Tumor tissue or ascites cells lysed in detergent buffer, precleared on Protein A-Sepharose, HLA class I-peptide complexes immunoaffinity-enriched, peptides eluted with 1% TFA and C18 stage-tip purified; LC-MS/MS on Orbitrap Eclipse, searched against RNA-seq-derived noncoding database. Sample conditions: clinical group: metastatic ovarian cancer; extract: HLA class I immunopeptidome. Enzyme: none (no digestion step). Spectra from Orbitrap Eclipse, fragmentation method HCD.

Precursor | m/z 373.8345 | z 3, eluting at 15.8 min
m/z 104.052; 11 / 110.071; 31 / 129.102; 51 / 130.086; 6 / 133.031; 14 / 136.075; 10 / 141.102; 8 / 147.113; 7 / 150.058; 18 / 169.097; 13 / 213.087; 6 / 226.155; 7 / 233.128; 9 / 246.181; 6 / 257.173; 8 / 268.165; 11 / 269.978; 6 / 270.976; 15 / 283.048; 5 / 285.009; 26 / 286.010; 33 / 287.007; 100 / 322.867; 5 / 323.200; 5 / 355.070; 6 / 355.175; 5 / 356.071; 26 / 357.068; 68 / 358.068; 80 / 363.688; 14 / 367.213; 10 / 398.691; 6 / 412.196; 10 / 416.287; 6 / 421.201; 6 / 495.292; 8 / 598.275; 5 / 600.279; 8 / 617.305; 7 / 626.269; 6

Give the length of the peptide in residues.
Length: 9 residues.

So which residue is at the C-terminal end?
Methionine, M.

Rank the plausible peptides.
KPYNNHSEM
Confidence in the match: confident

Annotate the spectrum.
150.058 = y1+, 226.155 = b2+, 617.305 = b5+, 421.201 = b7++, 600.279 = b5-NH3+, 412.196 = b7-H2O++, 104.052 = imm(M), 110.071 = imm(H), 136.075 = imm(Y)

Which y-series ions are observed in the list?
y1.